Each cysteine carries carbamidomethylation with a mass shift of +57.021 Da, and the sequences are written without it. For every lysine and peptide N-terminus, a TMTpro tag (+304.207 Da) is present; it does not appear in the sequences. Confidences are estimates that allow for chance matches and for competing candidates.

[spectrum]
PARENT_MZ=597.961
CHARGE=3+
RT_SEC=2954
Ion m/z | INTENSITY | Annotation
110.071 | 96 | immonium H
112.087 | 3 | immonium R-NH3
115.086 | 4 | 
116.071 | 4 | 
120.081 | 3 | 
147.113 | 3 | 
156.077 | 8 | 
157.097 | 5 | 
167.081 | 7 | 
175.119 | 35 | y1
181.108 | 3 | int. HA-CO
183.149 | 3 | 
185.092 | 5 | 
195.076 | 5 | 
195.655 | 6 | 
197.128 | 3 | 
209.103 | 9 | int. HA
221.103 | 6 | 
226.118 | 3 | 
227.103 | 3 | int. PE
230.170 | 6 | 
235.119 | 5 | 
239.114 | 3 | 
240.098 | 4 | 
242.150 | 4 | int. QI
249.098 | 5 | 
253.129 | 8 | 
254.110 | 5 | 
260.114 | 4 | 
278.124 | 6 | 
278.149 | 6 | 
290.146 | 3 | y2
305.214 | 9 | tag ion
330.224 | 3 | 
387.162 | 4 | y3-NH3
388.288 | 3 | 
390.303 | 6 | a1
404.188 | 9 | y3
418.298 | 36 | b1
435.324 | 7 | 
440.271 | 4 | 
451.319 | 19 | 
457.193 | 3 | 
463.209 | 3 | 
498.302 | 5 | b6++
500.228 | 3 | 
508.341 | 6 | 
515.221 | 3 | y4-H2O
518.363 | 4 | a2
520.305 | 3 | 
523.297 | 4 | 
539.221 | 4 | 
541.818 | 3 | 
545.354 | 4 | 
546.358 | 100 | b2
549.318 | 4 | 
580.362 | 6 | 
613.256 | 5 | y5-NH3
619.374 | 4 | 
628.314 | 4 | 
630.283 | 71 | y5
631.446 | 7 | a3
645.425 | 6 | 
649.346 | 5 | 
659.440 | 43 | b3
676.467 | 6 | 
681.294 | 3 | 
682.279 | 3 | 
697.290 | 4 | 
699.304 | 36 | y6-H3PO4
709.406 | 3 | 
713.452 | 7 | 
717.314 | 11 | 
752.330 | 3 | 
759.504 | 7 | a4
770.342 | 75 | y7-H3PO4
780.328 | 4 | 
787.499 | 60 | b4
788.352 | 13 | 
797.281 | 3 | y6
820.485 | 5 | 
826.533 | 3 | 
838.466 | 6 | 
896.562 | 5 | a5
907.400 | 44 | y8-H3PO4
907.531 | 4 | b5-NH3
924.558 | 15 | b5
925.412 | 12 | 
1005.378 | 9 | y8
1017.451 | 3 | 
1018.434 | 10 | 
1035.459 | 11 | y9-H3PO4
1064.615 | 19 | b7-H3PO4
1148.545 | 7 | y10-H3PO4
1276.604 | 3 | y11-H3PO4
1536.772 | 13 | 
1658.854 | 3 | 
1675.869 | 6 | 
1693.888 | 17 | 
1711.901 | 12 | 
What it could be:
  IQIQHAS(+79.97)PENDR [almost certain]
PTMs: phosphorylation on S7
Formula: C66[13C]7H120N21[15N]2O27P
Calculated mass: 1790.8637 Da
Matched intensity: 68%
Protein: Regulating synaptic membrane exocytosis 1 (Rims1, A0A0G2KAV8)
Neutral mass: 1790.861 Da

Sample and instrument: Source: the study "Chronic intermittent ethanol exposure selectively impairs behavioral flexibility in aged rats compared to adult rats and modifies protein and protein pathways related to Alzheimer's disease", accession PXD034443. Derived from Rattus norvegicus. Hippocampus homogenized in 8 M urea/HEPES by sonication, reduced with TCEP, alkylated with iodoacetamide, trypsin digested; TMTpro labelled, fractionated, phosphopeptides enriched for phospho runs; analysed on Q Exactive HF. Recorded for this sample: material: hippocampus; time: young adult (8 weeks old at start); extract: phosphopeptide enrichment; tmt mix: ethanol gavage and water gavage rats; fraction: 3. Proteolytic enzyme: trypsin. The spectra were recorded on Q Exactive HF.